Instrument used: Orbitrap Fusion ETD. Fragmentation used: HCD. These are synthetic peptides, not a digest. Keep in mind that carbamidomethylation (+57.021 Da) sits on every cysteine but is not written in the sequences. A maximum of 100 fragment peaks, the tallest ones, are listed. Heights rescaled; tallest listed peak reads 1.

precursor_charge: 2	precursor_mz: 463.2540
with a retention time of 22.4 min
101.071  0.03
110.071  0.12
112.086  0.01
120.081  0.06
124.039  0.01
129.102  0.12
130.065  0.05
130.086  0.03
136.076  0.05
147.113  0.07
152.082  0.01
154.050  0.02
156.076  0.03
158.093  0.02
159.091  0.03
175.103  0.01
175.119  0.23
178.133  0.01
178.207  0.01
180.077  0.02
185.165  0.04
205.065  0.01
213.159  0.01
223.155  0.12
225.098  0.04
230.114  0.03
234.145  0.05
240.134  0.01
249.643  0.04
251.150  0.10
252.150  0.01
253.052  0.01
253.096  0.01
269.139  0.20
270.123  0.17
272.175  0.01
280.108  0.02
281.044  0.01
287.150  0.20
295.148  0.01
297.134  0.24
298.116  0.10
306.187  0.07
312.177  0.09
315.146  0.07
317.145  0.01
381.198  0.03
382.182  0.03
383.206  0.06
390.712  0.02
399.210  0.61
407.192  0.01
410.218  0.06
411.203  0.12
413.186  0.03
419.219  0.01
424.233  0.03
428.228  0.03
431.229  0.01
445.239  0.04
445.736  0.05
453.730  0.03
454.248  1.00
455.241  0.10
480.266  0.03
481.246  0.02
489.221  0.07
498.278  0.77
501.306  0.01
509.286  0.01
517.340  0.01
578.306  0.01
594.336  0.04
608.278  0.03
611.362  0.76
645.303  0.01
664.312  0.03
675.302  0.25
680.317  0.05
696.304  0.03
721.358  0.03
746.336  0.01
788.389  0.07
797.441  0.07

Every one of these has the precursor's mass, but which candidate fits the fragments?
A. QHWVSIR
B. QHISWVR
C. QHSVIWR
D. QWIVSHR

Chosen: D (QWIVSHR). Count the b and y ions that match: 2 for A, 2 for B, 2 for C and 10 for D.

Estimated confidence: 0.90
Other candidates: QWLVHSR, probability 0.05
What each peak is (best match):
ion	m/z
a1+	101.071
imm. H	110.071
imm. R-NH3	112.086
y1-NH3+	158.093
imm. W	159.091
y1+	175.119
internal IV-CO	185.165
internal IV	213.159
internal SH	225.098
y4++	249.643
a2+	287.150
y2-NH3+	295.148
b2-H2O+	297.134
b2-NH3+	298.116
y5++	306.187
y2+	312.177
b2+	315.146
y3-H2O+	381.198
y3-NH3+	382.182
y6-NH3++	390.712
y3+	399.210
b3-H2O+	410.218
b3-NH3+	411.203
b3+	428.228
p-H2O++	454.248
y4-H2O+	480.266
y4-NH3+	481.246
y4+	498.278
b4-H2O+	509.286
y5-NH3+	594.336
y5+	611.362
y6+	797.441